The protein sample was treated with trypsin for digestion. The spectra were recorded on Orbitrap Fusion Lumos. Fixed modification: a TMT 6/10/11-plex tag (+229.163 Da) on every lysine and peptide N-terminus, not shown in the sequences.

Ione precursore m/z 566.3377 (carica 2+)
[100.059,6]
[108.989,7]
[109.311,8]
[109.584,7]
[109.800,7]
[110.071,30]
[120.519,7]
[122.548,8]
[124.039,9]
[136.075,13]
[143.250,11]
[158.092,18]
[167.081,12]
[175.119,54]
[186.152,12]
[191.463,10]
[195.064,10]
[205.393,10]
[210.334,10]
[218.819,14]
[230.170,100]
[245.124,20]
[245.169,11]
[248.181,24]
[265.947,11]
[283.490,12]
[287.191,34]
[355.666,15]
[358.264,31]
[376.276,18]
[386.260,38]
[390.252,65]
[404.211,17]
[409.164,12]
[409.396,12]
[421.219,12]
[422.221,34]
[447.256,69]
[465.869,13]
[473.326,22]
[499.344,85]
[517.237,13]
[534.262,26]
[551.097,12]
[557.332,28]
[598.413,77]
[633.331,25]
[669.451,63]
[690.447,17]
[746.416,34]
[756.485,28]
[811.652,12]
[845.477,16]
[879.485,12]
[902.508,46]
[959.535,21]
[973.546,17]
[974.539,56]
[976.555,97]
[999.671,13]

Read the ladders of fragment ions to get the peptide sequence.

The precursor at m/z 566.3377 with charge 2+ has a neutral mass of 1130.661 Da.

y ions read from the C-terminal end; the starting point is water plus a proton (19.018):
y1 175.119: +156.101 = R
y 534.262: +359.143 = a gap that this step does not resolve
y 633.331: +99.069 = V
y 746.416: +113.085 = L/I
y 845.477: +99.061 = V
What is left from the last y ion to MH+: 286.19 = G with the terminal +229.16

b ions read from the N-terminal end; the starting point is a proton (1.007):
b1 287.191: +286.184 = G with the terminal +229.16
b2 386.260: +99.069 = V
b3 499.344: +113.084 = L/I
b4 598.413: +99.069 = V
b5 669.451: +71.038 = A
b6 756.485: +87.034 = S
Gap from the last b ion to MH+ - H2O: 357.17 = a gap that this step does not resolve

Across the two ladders, b 756.485 to the complement of y 175.119: 201.07 = a gap that could be N + S

What the steps support is GVLVAS[201.07 Da]R; they leave the rest open. L is written for L/I.

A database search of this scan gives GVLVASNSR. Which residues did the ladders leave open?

The gap of 201.07 is NS, calculated 201.075.
Calculated mass 1130.661 Da; observed 1130.661 Da.

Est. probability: 0.99
Annotated peaks: 158.092 [y1-NH3]; 175.119 [y1]; 230.170 [cleaved tag]; 245.124 [y2-NH3]; 287.191 [b1]; 358.264 [a2]; 386.260 [b2]; 499.344 [b3]; 517.237 [y5-NH3]; 534.262 [y5]; 557.332 [parent-H2O++]; 598.413 [b4]; 633.331 [y6]; 669.451 [b5]; 746.416 [y7]; 756.485 [b6]; 845.477 [y8]